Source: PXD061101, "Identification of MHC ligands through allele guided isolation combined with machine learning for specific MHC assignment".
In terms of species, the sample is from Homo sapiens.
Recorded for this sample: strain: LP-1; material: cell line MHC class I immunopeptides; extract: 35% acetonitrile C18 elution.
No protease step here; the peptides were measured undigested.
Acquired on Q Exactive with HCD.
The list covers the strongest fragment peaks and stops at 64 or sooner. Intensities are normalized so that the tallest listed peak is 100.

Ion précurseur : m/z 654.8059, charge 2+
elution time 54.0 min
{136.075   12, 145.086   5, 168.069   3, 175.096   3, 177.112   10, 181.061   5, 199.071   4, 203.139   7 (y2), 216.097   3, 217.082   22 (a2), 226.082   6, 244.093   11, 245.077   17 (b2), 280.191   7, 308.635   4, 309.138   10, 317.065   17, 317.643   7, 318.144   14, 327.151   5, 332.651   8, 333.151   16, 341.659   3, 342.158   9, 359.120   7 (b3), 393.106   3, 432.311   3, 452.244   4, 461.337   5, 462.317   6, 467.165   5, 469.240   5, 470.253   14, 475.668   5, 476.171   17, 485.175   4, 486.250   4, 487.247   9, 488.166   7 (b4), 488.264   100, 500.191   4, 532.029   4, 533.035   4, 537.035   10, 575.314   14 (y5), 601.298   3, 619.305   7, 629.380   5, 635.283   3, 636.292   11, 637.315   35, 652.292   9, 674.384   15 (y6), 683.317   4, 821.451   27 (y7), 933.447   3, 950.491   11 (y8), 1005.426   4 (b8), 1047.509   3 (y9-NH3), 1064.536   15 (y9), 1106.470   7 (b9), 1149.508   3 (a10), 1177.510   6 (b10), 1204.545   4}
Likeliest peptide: DENEFVRDTAL, 99%
Modifications: none
Elemental formula: C55H85N15O22
Calculated mass: 1307.5994 Da
Precursor mass error: -1.6 ppm
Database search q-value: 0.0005
Neutral mass: 1307.597 Da
Order not fixed by the main ion series: D1-E2, R7-D8